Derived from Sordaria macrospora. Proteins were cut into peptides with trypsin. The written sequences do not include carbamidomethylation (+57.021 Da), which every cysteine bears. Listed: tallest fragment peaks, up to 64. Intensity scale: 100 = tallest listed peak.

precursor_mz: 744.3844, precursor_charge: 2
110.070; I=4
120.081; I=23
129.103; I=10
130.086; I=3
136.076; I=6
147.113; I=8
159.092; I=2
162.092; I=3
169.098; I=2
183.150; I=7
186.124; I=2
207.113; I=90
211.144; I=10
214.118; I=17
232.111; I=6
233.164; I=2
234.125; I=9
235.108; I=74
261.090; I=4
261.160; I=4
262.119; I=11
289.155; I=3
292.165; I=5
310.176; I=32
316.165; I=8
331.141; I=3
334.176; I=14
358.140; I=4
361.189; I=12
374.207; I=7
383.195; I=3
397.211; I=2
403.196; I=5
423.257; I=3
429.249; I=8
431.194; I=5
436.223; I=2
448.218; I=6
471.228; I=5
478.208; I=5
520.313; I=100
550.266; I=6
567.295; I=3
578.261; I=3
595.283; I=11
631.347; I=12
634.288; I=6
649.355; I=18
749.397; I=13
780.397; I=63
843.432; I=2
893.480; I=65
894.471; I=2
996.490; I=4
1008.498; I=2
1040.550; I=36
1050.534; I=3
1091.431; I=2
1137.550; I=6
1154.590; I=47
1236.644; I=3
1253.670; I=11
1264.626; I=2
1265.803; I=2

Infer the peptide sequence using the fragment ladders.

Taking the precursor at m/z 744.3844 with its charge of 2+, we get a neutral mass of 1486.754 Da.

For the y series, read from the C-terminus and start from water plus a proton (19.018):
y1 147.113: +128.095 = K
y2 310.176: +163.063 = Y
y3 423.257: +113.081 = L/I
y4 520.313: +97.056 = P
y5 649.355: +129.042 = E
y6 780.397: +131.042 = M
y7 893.480: +113.083 = L/I
y8 1040.550: +147.070 = F
y9 1154.590: +114.040 = N
y10 1253.670: +99.080 = V
Remainder from the last y ion to MH+: 234.09 = a gap consistent with A + Y, or F + S

b ladder, read from the N-terminal end, beginning with a proton (1.007):
b2 235.108: +234.101 = a gap consistent with A + Y, or F + S, or H + P
b3 334.176: +99.068 = V
b4 448.218: +114.042 = N
b5 595.283: +147.065 = F

These steps get as far as (234.101 Da)VNFLMEPLYK, leaving the gaps open. Leu and Ile weigh the same, so both are written L.

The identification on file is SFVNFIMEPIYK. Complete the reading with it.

- SF: calculated 234.100, observed 234.101
Calculated mass 1486.753 Da; observed 1486.754 Da.

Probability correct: 99%
Interpreted peaks:
* 520.313 = y4
* 207.113 = a2
* 235.108 = b2
* 893.480 = y7
* 780.397 = y6
* 1154.590 = y9
* 1040.550 = y8
* 310.176 = y2
* 120.081 = imm. F
* 649.355 = y5
* 214.118 = int. VN
* 334.176 = b3
* 631.347 = y5-H2O
* 361.189 = int. FVN
* 262.119 = int. NF
* 595.283 = b5
* 1253.670 = y10
* 211.144 = int. PI
* 129.103 = y1-H2O
* 234.125 = int. NF-CO
* 316.165 = b3-H2O
* 147.113 = y1
* 374.207 = int. PIY
* 183.150 = int. PI-CO
* 136.076 = imm. Y
* 448.218 = b4
* 431.194 = b4-NH3
* 471.228 = int. IMEP
* 292.165 = y2-H2O
* 261.160 = int. FI
* 261.090 = int. ME
* 130.086 = y1-NH3
* 1236.644 = y10-NH3
* 578.261 = b5-NH3
* 423.257 = y3
* 567.295 = a5
* 233.164 = int. FI-CO
* 186.124 = int. VN-CO